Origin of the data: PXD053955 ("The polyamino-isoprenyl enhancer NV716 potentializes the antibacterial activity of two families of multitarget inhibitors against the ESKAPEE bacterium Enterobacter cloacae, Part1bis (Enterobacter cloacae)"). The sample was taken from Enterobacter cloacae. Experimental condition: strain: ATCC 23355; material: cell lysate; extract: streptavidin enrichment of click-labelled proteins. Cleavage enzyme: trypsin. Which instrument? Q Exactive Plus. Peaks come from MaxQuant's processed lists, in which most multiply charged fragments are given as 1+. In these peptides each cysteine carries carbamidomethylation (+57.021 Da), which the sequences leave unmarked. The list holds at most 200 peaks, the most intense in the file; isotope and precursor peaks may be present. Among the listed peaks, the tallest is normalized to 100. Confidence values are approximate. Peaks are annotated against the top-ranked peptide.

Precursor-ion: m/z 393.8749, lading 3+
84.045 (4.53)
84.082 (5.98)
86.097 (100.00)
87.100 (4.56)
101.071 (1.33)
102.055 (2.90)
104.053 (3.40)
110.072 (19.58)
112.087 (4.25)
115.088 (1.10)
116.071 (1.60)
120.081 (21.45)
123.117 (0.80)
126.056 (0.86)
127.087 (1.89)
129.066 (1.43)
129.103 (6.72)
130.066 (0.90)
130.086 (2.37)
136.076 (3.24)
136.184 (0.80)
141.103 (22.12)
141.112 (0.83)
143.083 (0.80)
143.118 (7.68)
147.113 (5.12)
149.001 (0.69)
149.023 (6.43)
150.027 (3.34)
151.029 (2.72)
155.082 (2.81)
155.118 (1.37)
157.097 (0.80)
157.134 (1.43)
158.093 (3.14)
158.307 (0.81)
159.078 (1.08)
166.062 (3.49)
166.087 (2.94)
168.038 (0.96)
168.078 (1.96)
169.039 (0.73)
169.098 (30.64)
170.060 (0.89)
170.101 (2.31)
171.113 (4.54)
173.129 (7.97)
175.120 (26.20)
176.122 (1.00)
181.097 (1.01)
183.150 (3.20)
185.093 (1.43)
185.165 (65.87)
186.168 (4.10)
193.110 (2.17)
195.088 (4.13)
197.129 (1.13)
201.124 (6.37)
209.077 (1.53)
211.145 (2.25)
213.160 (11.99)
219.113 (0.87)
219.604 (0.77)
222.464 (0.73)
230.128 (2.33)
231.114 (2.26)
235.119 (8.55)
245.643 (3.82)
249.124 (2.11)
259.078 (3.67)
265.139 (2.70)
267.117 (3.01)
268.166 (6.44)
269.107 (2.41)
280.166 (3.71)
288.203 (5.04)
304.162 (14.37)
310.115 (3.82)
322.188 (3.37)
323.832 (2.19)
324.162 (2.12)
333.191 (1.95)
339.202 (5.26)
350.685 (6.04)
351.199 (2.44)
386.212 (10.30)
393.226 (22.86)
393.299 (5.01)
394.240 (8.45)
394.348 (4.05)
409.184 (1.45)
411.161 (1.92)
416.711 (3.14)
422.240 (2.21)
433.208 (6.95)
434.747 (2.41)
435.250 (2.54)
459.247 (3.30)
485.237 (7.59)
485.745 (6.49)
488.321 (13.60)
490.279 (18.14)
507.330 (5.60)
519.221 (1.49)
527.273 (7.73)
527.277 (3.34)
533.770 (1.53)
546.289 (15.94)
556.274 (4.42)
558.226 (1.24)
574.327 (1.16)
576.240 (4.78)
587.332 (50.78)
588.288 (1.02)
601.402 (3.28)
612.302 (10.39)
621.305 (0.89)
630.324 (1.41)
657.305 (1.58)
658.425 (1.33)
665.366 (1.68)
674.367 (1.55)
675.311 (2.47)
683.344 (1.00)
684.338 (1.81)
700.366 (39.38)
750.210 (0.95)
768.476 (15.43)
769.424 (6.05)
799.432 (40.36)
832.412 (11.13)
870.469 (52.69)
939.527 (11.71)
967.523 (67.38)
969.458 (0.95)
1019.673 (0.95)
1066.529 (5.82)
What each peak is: y(1) +R 175.12 | y(2) +F 322.19 | y(3) +H 459.25 | y(3)^2 230.13 | y(4) +E 588.29 | y(6) +ML 832.41 | y(6)^2 416.71 | y(7)^2 +H 485.24 | y(7)^3 323.83 | y(8) +P 1066.53 | y(8)^2 533.77 | b(2) +IP 211.15 | y(1)-17 158.09 | a(2) 183.15 | imm(E-18) 84.05 | imm(L/I) 86.10 | imm(E) 102.06 | imm(M) 104.05 | imm(H) 110.07 | imm(R-17) 112.09 | imm(F) 120.08 | imm(L/I) isotope 87.10 | y(1) isotope 176.12
Candidate peptides: {"IPHMLEHFR": 0.50}